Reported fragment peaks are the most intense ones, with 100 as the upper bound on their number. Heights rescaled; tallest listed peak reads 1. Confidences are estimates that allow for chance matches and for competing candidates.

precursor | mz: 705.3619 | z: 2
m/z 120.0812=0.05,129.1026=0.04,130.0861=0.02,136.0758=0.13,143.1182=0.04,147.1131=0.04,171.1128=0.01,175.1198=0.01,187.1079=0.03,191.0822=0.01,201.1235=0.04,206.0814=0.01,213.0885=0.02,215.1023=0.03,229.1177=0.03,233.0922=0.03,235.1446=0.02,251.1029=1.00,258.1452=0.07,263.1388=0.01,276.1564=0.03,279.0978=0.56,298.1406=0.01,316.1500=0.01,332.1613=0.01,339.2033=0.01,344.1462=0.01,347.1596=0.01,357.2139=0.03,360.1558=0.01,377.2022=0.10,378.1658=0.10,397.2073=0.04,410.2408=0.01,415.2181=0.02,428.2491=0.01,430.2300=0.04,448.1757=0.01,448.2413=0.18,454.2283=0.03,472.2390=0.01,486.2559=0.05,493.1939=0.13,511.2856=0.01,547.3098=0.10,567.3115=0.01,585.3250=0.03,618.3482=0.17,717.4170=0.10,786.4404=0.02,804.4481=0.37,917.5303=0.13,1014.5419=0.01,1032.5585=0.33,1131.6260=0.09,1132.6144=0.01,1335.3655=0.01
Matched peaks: 251.10 (a2) | 279.10 (b2) | 804.45 (y8) | 1032.56 (y10) | 448.24 (y4) | 618.35 (y6) | 493.19 (b4) | 136.08 (imm. Y) | 917.53 (y9) | 378.17 (b3) | 547.31 (y5) | 717.42 (y7) | 377.20 (y3) | 1131.63 (y11) | 258.15 (y2-H2O) | 201.12 (internal IS) | 430.23 (y4-H2O) | 129.10 (y1-H2O) | 147.11 (y1) | 143.12 (internal VA-CO) | 276.16 (y2) | 187.11 (internal SV) | 357.21 (internal SVAV) | 215.10 (internal VD) | 229.12 (internal DI) | 235.14 (internal YV-CO) | 786.44 (y8-H2O) | 130.09 (y1-NH3) | 415.22 (internal VDIS) | 1014.54 (y10-H2O) | 298.14 (internal DIS-H2O) | 316.15 (internal DIS) | 360.16 (b3-H2O) | 263.14 (internal YV) | 171.11 (internal VA)
Possible sequences:
1) DYVDISVAVATEK [0.99]
Mods: none
Calculated monoisotopic mass: 1408.7086 Da
Precursor error: +0.5 ppm
Share of listed intensity explained: 90%
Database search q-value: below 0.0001

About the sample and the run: Sample species: Verticillium dahliae JR2. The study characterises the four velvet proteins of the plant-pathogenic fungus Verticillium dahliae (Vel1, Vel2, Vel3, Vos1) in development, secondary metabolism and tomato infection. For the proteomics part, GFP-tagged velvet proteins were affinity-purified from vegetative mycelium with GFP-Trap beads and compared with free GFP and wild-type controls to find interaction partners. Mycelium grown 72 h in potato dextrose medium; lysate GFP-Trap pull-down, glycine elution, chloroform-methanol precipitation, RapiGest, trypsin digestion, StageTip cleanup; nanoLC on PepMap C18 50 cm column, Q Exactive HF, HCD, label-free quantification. Recorded for this sample: strain: JR2; material: mycelium; medium: potato dextrose medium; time: 72 h growth; extract: GFP-Trap affinity pull-down. The proteins underwent trypsin digestion. For these measurements the instrument was Q Exactive HF. Charge deconvolution was applied to those fragments whose charge was readable.